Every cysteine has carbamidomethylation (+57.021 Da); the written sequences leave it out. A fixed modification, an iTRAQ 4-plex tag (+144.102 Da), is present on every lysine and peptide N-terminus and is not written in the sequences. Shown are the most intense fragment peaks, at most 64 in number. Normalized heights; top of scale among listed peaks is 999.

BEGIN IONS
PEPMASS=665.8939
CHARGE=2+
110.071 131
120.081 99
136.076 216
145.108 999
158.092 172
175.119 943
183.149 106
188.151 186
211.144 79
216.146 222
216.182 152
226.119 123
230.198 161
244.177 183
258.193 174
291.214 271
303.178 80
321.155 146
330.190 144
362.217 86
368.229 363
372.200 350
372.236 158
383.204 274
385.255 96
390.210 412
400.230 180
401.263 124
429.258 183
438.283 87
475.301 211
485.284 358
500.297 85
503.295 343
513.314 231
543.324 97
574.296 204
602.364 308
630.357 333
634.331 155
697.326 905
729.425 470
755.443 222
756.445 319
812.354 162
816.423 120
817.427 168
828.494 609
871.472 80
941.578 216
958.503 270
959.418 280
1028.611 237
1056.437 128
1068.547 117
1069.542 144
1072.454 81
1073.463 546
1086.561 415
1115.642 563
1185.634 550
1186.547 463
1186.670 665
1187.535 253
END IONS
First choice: ASSIVVSGTPIR 99%
Molecular formula: C55[13C]3H103N16[15N]O18; Theoretical neutral mass: 1329.7738 Da; Mass error: -0.4 ppm; Share of listed intensity explained: 44%; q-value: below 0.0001; Protein: Fumarylacetoacetase (Fah, P35505); Location: 163-174; Residues whose order the peaks leave open: G8-T9, P10-I11
Explained peaks: 175.119: y1, 385.255: y3, 543.324: y5, 630.357: y6, 729.425: y7, 828.494: y8, 941.578: y9, 1028.611: y10, 1115.642: y11, 216.146: b1, 303.178: b2, 390.210: b3, 503.295: b4, 602.364: b5, 158.092: y1-NH3, 368.229: y3-NH3, 372.200: b3-H2O, 485.284: b4-H2O, 188.151: a1, 362.217: a3, 475.301: a4, 145.108: intact tag

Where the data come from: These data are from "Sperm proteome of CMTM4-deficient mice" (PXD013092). Sampled organism(s): Mus musculus. Conditions of this sample: material: sperm; itraq mix: Cmtm4 knockout and wild type. The peptides result from digestion with trypsin. MS instrument: Q Exactive.